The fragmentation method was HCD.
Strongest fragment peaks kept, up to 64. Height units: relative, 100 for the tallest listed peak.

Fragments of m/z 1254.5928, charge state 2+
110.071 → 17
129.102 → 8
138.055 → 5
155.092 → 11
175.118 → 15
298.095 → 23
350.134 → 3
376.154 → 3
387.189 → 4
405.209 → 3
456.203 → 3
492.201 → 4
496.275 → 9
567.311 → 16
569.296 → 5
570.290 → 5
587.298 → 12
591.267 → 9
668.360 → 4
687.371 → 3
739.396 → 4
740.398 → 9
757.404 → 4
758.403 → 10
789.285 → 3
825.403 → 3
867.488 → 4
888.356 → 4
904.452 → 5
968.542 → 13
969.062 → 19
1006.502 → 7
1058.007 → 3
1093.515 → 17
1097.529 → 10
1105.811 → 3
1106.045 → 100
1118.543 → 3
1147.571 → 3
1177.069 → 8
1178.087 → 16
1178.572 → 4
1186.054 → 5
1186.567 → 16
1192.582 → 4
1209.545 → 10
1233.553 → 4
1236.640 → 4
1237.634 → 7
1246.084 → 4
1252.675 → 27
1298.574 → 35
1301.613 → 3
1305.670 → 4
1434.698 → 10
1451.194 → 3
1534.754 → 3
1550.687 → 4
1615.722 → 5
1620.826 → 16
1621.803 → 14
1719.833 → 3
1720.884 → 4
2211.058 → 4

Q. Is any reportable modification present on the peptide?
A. Yes. Mods: carbamidomethylation on C2, carbamidomethylation on C5 and carbamidomethylation on C15.

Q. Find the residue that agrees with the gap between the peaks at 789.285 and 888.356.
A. The difference is 99.071, which corresponds to valine (V), residue mass 99.068.

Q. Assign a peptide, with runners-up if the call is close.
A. HC(cam)PPC(cam)HVSVELVGSC(cam)ATLVTER - confident, 99%

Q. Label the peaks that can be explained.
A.
110.071	immonium H
175.118	y1
298.095	b2
387.189	y3-H2O
405.209	y3
492.201	b4
591.267	internal PPC(cam)HV
758.403	y14-H2O^2+
789.285	b6
888.356	b7
1093.515	y10
1097.529	y20-NH3^2+
1106.045	y20^2+
1177.069	y21-H2O^2+
1186.054	y21^2+
1192.582	y11
1246.084	parent-NH3^2+
1298.574	b11-H2O
1305.670	y12
1434.698	y13
1620.826	y15
2211.058	y20

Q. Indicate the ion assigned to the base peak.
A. That peak, m/z 1106.045, is y20^2+: the last 20 residues (PPCHVSVELVGSCATLVTER), charge 2+.

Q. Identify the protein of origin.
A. Exopolyphosphatase PRUNE1 (PRUNE1, Q86TP1), residues 134 to 155.